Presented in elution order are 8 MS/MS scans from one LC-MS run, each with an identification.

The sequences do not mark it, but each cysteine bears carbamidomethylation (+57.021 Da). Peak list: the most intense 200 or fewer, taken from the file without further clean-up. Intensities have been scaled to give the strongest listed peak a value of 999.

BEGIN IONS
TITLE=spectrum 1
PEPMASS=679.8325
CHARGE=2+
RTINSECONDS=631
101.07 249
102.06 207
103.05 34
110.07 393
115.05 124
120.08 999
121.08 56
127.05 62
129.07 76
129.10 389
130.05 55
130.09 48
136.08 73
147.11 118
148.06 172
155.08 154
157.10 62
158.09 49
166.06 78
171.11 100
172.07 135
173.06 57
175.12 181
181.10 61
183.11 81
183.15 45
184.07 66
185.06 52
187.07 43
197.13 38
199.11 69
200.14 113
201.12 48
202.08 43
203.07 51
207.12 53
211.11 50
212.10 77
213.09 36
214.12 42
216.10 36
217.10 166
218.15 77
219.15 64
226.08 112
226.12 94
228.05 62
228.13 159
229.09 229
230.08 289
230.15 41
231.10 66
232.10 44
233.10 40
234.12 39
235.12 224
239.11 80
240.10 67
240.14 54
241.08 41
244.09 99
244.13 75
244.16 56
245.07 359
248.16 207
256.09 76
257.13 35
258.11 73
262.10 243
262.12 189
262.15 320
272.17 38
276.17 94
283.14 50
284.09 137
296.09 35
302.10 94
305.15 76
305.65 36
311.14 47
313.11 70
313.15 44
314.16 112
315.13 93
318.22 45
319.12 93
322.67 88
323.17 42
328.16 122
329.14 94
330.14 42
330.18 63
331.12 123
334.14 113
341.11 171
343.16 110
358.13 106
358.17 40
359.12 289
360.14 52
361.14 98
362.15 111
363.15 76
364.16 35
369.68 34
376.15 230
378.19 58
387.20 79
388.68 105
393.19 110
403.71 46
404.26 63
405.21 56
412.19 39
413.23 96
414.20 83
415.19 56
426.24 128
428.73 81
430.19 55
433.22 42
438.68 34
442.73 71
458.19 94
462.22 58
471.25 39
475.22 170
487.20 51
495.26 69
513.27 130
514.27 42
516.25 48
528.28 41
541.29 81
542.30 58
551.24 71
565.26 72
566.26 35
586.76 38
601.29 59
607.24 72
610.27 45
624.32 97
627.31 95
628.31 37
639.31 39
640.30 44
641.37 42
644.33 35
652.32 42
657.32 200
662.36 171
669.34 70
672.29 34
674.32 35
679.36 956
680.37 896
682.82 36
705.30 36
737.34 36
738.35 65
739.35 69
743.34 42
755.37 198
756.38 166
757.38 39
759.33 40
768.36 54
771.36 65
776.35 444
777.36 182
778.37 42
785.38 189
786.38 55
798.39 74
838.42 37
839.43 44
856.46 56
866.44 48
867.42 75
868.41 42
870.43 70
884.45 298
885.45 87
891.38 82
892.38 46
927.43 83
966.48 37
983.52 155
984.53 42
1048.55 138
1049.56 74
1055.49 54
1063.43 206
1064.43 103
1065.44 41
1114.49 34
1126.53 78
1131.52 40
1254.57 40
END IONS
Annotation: imm. Q = 101.07, imm. E = 102.06, y1-H2O = 130.05, y1 = 148.06, a2 = 200.14, b2-NH3 = 211.11, int VGG = 214.12, b2 = 228.13, int GGN = 229.09, y2-H2O = 244.09, y2-NH3 = 245.07, y2 = 262.10, y3-NH3 = 302.10, int GEQ = 315.13, y3 = 319.12, int VGGN = 328.16, b3 = 343.16, int NDK = 358.17, y4-NH3 = 359.12, y4 = 376.15, b7(2+) = 393.19, int GEQV = 414.20, int NDKG = 415.19, int DKGE = 430.19, b8(2+) = 442.73, y5-NH3 = 458.19, y5 = 475.22, b5 = 528.28, b6-H2O = 639.31, b6-NH3 = 640.30, b6 = 657.32, b7-NH3 = 768.36, b7 = 785.38, b7 13C = 786.38, a8 = 856.46, b8-H2O = 866.44, b8-NH3 = 867.42, b8-NH3 13C = 868.41, b8 = 884.45, b8 13C = 885.45, b9-NH3 = 966.48, b9 = 983.52, y11-NH3 = 1114.49, y11 = 1131.52
Best match: INDKGEQVVGGNE (confident, 99%)

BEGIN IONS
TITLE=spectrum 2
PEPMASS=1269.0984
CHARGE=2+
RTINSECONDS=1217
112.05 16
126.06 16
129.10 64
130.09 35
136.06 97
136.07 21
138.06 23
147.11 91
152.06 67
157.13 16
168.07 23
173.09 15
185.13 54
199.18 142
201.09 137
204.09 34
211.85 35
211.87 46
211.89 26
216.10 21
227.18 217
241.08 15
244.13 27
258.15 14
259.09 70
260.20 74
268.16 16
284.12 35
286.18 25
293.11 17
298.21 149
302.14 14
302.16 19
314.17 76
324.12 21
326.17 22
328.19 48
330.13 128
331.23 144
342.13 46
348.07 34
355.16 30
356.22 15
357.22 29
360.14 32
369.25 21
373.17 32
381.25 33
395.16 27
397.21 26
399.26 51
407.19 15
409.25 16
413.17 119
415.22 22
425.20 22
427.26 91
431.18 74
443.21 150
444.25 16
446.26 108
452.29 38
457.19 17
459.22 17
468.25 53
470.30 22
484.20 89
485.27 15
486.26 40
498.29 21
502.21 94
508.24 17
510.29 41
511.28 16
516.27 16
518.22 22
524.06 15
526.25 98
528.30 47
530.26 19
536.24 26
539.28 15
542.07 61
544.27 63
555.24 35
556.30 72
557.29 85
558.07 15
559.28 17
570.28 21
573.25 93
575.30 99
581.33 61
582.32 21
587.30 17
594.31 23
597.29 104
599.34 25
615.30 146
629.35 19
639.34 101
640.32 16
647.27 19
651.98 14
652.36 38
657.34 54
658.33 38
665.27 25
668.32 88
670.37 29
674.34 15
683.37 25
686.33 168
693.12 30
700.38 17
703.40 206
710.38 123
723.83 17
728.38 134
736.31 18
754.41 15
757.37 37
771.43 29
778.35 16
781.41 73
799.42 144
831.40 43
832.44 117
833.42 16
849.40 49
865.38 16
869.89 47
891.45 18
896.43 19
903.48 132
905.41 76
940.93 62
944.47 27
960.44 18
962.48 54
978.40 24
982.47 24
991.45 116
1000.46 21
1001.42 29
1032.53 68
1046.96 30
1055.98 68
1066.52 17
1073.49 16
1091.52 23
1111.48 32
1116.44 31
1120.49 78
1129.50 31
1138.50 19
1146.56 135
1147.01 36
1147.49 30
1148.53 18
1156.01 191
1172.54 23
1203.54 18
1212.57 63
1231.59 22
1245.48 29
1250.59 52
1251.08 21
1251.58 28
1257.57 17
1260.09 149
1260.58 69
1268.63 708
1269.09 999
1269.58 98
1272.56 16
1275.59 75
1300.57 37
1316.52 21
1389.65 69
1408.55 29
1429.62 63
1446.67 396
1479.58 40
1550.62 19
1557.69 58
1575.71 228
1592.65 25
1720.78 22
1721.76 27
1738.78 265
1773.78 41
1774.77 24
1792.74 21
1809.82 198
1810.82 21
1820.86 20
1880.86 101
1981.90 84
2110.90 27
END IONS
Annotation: y1-H2O = 129.10, y1-NH3 = 130.09, imm. Y = 136.07, y1 = 147.11, int LA-CO = 157.13, int TA = 173.09, int LA = 185.13, a2 = 199.18, int AE = 201.09, b2 = 227.18, int EE-H2O = 241.08, int TAA = 244.13, int EK = 258.15, int EE = 259.09, y2 = 260.20, int YE = 293.11, b3 = 298.21, int LAE = 314.17, int AEE = 330.13, y3 = 331.23, int EET-H2O = 342.13, int KED-H2O = 355.16, int EET = 360.14, int KED = 373.17, a4 = 399.26, int TAAY = 407.19, b4-H2O = 409.25, b4 = 427.26, int AEET = 431.18, int LAEE = 443.21, y4 = 446.26, a5 = 528.30, b5 = 556.30, y5-H2O = 557.29, y5 = 575.30, a6 = 629.35, b6-H2O = 639.34, b6 = 657.34, y12-H2O(2+) = 686.33, y6 = 703.40, b7-H2O = 710.38, y13(2+) = 723.83, b7 = 728.38, a8 = 771.43, b8-H2O = 781.41, b8 = 799.42, y7 = 832.44, y15(2+) = 869.89, y8 = 903.48, y16(2+) = 905.41, y17(2+) = 940.93, b9-H2O = 944.47, b9 = 962.48, y18(2+) = 991.45, y9 = 1032.53, y19-H2O(2+) = 1046.96, y19(2+) = 1055.98, b10 = 1091.52, y20-H2O(2+) = 1111.48, y20(2+) = 1120.49, y10 = 1146.56, y21-H2O(2+) = 1147.01, y21-NH3(2+) = 1147.49, b11 = 1148.53, y21(2+) = 1156.01, y22-H2O(2+) = 1203.54, y22(2+) = 1212.57, precursor-H2O(2+) = 1260.09, precursor-H2O(2+) 13C = 1260.58, precursor(2+) = 1269.09, y11 = 1275.59, y12 = 1389.65, y13-NH3 = 1429.62, y13 = 1446.67, y14-H2O = 1557.69, y14 = 1575.71, y15-H2O = 1720.78, y15-NH3 = 1721.76, y15 = 1738.78, y16 = 1809.82, y16 13C = 1810.82, y17 = 1880.86, y18 = 1981.90, y19 = 2110.90
Best match: ILAEETAAYEGNENEAEKEDALK (confident, 99%)

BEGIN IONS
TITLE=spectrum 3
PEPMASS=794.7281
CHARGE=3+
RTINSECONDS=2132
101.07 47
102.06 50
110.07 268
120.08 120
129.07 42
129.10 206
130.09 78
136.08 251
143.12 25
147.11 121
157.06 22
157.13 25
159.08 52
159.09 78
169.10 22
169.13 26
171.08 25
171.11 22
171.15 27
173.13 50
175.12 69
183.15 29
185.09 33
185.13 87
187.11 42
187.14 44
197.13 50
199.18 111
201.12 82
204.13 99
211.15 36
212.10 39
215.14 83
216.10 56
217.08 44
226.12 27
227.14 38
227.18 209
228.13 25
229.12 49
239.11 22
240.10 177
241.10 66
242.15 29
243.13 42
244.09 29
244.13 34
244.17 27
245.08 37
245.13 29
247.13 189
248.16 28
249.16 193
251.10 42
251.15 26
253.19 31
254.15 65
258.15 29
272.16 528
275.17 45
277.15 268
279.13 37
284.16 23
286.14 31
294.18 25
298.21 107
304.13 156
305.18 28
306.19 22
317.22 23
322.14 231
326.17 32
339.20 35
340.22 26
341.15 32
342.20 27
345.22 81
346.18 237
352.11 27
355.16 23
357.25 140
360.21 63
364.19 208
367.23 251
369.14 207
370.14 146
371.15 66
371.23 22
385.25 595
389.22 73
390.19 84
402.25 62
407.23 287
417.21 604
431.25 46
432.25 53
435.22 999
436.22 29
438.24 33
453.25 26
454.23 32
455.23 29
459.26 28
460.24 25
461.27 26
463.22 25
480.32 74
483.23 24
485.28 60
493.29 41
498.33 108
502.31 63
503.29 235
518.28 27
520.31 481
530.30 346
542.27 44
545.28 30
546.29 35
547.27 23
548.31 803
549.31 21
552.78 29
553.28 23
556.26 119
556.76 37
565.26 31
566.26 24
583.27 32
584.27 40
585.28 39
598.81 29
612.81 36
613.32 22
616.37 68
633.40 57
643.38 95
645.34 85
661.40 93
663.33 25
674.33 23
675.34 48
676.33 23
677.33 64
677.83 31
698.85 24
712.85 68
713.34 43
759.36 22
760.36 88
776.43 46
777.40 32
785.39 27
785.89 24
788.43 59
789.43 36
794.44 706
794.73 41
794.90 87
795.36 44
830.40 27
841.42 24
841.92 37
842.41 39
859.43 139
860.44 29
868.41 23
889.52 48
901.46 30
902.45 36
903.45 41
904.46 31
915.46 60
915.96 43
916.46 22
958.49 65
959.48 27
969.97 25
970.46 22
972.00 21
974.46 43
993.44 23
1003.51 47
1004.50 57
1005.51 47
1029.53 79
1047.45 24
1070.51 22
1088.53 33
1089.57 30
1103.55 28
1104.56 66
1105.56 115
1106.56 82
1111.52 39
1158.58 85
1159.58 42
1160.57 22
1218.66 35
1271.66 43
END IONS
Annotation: imm. Q = 101.07, imm. E = 102.06, imm. H = 110.07, imm. W = 159.09, y1 = 175.12, b2-H2O = 226.12, b2 = 244.13, y3 = 402.25, b9(2+) = 556.26, b9(2+) 13C = 556.76, b10(2+) = 612.81, y5 = 645.34, b11(2+) = 677.33, b11(2+) 13C = 677.83, b12(2+) = 712.85, b12(2+) 13C = 713.34, y6 = 760.36, precursor(3+) = 794.73, y7-H2O = 841.42, y7 = 859.43, y7 13C = 860.44, y15-NH3(2+) = 868.41, y8 = 958.49, y16(2+) = 969.97, y16(2+) 13C = 970.46, b8 = 974.46, y9 = 1029.53, b19(2+) = 1104.56, b9 = 1111.52, y10 = 1158.58, y10 13C = 1159.58, y10 13C2 = 1160.57, y11 = 1271.66
Best match: KDSLWQSEHLEAVVDQDVQR (fairly confident, 90%)

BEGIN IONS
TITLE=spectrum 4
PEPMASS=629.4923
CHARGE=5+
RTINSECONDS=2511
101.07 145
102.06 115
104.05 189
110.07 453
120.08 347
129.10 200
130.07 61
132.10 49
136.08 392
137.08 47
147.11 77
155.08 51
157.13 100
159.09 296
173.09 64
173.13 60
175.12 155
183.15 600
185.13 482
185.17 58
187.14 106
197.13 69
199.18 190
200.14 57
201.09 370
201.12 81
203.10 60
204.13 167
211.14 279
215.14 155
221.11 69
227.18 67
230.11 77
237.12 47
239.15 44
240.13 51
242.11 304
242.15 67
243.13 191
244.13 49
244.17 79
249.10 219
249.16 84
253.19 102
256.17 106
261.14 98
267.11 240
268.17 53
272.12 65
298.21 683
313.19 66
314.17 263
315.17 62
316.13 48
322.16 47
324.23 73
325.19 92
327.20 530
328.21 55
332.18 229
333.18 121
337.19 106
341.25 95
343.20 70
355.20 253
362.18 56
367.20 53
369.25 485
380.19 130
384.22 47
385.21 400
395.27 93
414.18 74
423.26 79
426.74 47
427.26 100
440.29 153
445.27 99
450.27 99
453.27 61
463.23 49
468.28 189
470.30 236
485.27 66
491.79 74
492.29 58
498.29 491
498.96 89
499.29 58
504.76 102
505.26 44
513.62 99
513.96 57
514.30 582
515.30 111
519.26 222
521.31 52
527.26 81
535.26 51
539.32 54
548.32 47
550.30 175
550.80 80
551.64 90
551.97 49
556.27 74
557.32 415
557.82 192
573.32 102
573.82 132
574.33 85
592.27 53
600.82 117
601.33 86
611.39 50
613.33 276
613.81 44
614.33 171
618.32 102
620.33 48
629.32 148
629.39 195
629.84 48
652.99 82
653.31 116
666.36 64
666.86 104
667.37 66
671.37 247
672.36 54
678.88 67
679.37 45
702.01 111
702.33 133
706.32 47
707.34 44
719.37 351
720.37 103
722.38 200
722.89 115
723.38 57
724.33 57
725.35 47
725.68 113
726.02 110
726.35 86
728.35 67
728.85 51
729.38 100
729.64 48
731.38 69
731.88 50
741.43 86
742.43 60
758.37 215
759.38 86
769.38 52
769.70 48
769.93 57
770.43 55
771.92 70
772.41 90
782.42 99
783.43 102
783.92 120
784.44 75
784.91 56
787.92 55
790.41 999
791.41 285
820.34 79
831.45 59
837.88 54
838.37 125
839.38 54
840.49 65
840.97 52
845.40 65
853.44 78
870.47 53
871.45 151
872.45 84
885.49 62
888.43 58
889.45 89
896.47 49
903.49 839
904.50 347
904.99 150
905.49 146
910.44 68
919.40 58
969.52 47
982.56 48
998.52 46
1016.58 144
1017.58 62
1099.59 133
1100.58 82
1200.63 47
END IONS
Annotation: a1 = 102.06, imm. M = 104.05, imm. H = 110.07, imm. F = 120.08, y1 = 175.12, b2-H2O = 249.10, b2 = 267.11, y5(2+) = 315.17, b3-H2O = 362.18, b3 = 380.19, b4-H2O = 463.23, y8(2+) = 504.76, y8(2+) 13C = 505.26, y4 = 514.30, y4 13C = 515.30, b5-H2O = 592.27, y10(2+) = 613.81, y16(3+) = 652.99, y17(3+) = 702.01, b7-H2O = 706.32, b7 = 724.33, y18(3+) = 725.68, y18(3+) 13C = 726.02, y12(2+) = 728.35, y12(2+) 13C = 728.85, y6 = 758.37, b8 = 838.37, b8 13C = 839.38, y22(3+) = 845.40, y7-H2O = 853.44, y7 = 871.45, y15(2+) = 910.44
Best match: EHLTEGGNMAFHNHLNDFAHIEDPLER (fairly confident, 90%)

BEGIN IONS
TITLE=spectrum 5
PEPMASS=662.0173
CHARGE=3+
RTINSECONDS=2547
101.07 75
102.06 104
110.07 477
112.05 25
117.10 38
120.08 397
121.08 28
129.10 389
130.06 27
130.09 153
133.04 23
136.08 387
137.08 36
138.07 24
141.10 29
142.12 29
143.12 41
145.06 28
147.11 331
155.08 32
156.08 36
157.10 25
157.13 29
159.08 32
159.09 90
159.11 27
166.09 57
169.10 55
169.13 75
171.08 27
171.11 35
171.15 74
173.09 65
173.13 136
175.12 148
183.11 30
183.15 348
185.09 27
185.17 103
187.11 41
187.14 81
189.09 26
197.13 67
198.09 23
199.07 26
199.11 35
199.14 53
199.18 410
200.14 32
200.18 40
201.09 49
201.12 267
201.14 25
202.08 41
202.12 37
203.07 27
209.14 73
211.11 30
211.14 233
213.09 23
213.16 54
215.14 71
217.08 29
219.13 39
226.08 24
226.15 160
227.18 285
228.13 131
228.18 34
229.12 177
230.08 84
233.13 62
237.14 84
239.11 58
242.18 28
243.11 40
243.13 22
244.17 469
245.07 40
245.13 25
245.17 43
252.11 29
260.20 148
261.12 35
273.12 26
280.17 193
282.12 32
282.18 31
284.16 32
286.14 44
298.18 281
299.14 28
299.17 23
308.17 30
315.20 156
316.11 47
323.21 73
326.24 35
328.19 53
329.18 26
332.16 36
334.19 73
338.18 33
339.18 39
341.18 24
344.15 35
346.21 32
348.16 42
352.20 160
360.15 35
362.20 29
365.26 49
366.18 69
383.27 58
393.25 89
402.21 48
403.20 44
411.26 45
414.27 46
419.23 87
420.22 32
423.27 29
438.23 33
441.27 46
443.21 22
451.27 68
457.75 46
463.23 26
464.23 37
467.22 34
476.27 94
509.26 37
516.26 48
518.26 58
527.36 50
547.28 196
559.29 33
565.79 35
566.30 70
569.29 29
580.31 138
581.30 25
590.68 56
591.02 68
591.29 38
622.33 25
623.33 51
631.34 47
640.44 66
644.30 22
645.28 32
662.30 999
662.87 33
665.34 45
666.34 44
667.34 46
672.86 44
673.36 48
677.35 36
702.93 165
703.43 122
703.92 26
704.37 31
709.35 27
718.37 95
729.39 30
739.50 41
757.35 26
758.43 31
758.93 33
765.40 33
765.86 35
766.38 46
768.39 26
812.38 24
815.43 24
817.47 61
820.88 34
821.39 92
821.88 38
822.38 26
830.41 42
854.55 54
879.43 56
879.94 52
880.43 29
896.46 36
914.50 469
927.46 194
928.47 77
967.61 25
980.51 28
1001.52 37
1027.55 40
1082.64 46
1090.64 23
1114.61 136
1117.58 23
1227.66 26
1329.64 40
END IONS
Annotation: imm. Q = 101.07, imm. E = 102.06, imm. H = 110.07, y1-H2O = 129.10, y1-NH3 = 130.09, imm. Y = 136.08, imm. Y 13C = 137.08, y1 = 147.11, a2 = 199.18, a2 13C = 200.18, b2 = 227.18, y2-H2O = 242.18, y2 = 260.20, int NSP = 299.14, b3 = 326.24, y4 = 476.27, y5 = 591.29, y11(2+) = 665.34, y7 = 817.47, y14-NH3(2+) = 821.39, y15(2+) = 879.43, y15(2+) 13C = 879.94, y9 = 1117.58
Best match: LLVQNSPDHYLLDSEIK (fairly confident, 90%)

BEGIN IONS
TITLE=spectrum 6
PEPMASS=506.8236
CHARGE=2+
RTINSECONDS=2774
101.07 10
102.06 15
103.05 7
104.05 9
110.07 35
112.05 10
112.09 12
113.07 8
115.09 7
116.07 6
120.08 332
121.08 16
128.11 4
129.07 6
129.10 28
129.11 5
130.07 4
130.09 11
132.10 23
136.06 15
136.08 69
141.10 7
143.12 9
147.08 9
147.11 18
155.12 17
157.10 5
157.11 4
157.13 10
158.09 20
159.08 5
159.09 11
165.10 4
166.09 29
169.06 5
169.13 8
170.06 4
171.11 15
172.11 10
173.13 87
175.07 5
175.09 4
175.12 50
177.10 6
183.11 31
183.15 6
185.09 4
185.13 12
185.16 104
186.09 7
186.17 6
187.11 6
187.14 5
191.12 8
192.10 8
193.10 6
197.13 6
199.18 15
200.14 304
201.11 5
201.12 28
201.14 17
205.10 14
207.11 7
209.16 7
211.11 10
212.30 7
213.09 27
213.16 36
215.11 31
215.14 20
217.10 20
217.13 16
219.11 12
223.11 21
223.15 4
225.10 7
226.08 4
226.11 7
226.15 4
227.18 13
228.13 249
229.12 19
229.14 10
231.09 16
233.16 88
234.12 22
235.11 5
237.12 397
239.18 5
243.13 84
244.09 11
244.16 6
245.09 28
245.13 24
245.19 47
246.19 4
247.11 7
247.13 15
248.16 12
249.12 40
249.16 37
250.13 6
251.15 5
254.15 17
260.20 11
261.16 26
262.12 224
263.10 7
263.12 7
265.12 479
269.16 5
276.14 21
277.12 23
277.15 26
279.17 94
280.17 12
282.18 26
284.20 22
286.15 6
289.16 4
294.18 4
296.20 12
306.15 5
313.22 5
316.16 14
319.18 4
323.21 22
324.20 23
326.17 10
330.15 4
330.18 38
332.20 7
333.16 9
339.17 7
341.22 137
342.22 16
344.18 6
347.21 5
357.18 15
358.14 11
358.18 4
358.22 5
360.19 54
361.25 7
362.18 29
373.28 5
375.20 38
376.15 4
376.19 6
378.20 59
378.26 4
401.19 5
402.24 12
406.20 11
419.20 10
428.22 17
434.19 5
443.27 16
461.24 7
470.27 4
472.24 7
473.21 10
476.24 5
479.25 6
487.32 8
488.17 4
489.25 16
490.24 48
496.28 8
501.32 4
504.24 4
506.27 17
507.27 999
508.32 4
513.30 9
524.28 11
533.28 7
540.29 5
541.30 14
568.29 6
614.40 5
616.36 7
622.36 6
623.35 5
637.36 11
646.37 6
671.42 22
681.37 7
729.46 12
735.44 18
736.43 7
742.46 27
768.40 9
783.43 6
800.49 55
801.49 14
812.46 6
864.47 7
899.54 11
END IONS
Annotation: imm. E = 102.06, y1-H2O = 129.10, y1-NH3 = 130.09, y1 = 147.11, a2 = 185.16, a2 13C = 186.17, b2 = 213.16, y4(2+) = 244.16, y2 = 260.20, b3 = 284.20, y3 = 373.28, y4 = 487.32, y5 = 616.36, b6-H2O = 622.36, b6-NH3 = 623.35, y6 = 729.46, b7-H2O = 735.44, y7 = 800.49, y7 13C = 801.49
Best match: IVALENILK (fairly confident, 90%)

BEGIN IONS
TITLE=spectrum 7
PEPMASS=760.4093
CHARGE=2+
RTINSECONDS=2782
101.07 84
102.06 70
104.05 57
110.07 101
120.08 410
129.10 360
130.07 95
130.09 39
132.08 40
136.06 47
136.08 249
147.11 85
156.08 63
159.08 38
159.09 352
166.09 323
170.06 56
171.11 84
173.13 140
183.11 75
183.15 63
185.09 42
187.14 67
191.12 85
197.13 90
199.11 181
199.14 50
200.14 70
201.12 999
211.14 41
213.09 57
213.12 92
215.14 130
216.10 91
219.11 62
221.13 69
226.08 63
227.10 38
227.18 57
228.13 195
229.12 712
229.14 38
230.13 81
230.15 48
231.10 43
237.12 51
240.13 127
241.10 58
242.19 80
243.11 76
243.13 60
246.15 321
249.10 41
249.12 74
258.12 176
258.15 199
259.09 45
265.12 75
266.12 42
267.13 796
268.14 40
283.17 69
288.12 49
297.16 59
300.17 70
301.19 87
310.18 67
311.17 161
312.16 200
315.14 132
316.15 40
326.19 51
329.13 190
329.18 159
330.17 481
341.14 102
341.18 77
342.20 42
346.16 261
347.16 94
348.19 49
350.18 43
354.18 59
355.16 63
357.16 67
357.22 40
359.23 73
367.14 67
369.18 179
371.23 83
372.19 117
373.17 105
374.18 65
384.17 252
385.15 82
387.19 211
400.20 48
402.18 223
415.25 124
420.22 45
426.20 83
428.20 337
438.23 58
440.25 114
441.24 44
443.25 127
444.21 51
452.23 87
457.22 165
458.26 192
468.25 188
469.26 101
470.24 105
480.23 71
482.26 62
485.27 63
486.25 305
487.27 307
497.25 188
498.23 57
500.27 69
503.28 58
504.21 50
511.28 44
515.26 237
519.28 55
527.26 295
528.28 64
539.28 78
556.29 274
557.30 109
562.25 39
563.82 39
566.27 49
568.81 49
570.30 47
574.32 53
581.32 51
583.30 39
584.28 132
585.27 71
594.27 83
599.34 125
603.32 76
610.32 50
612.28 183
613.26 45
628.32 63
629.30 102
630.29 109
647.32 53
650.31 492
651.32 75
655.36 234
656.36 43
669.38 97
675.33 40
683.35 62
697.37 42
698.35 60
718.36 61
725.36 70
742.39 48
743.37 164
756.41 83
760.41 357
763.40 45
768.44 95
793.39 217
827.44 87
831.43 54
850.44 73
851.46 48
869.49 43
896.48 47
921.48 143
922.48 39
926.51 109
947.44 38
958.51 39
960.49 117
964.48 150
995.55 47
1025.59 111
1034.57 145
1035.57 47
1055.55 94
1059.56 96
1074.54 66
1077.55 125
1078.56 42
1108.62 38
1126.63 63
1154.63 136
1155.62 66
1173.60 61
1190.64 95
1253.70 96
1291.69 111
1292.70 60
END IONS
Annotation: imm. Q = 101.07, y1-H2O = 129.10, y1-NH3 = 130.09, imm. Y = 136.08, y1 = 147.11, a2 = 187.14, b2-H2O = 197.13, b2 = 215.14, y2 = 310.18, b3-H2O = 312.16, b3 = 330.17, a4 = 415.25, y3-H2O = 420.22, y3 = 438.23, b4 = 443.25, y9(2+) = 539.28, y5 = 650.31, y5 13C = 651.32, precursor(2+) = 760.41, y6 = 763.40, y7 = 850.44, y8-NH3 = 947.44, y8 = 964.48, y9-H2O = 1059.56, y9 = 1077.55, y9 13C = 1078.56, y10 = 1190.64
Best match: LTDIINSIPDQYK (fairly confident, 90%)

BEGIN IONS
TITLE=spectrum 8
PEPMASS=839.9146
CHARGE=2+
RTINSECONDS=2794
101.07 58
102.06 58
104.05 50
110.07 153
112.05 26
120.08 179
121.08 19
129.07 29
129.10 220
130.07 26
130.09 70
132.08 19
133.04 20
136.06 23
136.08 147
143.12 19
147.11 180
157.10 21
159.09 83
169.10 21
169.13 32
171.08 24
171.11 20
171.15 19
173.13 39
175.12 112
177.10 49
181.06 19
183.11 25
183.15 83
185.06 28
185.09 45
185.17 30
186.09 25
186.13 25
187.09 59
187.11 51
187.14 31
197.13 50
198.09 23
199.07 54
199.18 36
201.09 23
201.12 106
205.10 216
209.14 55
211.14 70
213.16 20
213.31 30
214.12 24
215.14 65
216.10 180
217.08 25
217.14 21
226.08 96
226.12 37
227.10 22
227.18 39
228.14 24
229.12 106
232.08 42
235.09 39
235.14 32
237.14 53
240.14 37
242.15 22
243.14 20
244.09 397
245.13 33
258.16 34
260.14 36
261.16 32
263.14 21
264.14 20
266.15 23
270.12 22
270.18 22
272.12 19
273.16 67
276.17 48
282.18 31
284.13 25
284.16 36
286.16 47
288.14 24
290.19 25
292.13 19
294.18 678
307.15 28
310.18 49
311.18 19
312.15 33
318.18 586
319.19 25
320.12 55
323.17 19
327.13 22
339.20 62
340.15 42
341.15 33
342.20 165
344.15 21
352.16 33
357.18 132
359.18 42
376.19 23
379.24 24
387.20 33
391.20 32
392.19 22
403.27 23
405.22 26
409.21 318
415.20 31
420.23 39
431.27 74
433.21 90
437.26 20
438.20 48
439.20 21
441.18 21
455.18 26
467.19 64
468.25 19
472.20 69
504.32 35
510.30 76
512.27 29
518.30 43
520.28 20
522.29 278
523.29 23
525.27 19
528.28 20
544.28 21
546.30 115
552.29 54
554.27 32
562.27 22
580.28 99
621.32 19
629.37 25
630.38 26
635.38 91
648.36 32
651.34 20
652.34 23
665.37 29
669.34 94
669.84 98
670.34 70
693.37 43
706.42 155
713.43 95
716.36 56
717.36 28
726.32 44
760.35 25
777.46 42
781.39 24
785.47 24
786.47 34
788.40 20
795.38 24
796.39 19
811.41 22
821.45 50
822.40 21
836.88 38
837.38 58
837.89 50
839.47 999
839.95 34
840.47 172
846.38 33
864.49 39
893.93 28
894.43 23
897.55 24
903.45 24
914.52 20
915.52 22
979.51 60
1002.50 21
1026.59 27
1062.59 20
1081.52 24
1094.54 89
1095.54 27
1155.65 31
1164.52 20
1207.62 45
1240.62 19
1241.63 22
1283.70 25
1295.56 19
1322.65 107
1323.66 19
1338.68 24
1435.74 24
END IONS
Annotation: imm. E = 102.06, y1-H2O = 129.10, y1-NH3 = 130.09, imm. Y = 136.08, y1 = 147.11, a2 = 216.10, b2-H2O = 226.08, b2 = 244.09, int PVS-H2O = 266.15, int PVS = 284.16, y2 = 310.18, b3-NH3 = 340.15, int IDL = 342.20, b3 = 357.18, b4-NH3 = 455.18, b4 = 472.20, y4 = 510.30, y6 = 706.42, y7 = 777.46, y8 = 864.49, y9 = 979.51, y10 = 1094.54, y10 13C = 1095.54, y11 = 1207.62, y12 = 1322.65, y12 13C = 1323.66, y13 = 1435.74
Best match: NEIDLDDSAPVSLYK (confident, 99%)

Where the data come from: This one is from Saccharomyces cerevisiae. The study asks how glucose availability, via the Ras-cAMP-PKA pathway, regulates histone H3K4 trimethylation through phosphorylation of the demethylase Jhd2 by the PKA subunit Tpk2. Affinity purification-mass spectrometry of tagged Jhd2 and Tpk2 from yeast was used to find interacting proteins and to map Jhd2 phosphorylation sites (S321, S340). Sample details: material: affinity-purified protein complexes from cell lysate; medium: YPD rich medium; time: grown to OD600 1.0; extract: anti-FLAG or IgG bead affinity purification, on-bead trypsin digest. The enzyme used for digestion was trypsin. Fragment spectra were generated by HCD and measured on Q Exactive HF.